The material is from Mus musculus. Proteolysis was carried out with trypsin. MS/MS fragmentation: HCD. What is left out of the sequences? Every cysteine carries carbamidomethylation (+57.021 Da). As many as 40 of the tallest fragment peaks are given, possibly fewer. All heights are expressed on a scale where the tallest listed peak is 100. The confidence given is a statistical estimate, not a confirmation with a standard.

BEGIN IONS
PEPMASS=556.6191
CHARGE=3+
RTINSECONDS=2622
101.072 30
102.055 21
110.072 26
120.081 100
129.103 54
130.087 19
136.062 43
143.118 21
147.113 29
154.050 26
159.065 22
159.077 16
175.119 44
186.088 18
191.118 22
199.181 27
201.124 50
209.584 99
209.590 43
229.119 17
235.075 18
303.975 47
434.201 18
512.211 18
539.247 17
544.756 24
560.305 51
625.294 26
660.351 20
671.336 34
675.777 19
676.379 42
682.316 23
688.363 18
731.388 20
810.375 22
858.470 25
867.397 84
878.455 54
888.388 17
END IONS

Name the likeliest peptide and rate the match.
(pyro)-QRDELGQGLQGVEQK (99%)

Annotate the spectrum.
101.072 → imm Q
102.055 → imm E
129.103 → y1-H2O
130.087 → y1-NH3
147.113 → y1
434.201 → b8(2+)
512.211 → b4
560.305 → y5
625.294 → b5
671.336 → y6-NH3
682.316 → b6
688.363 → y6
810.375 → b7
858.470 → y8
867.397 → b8

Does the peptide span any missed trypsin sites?
It contains 1, located after R2.

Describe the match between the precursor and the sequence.
Theoretical m/z = 556.6164, thus error = +4.8 ppm.

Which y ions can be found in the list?
y1, y5, y6 and y8.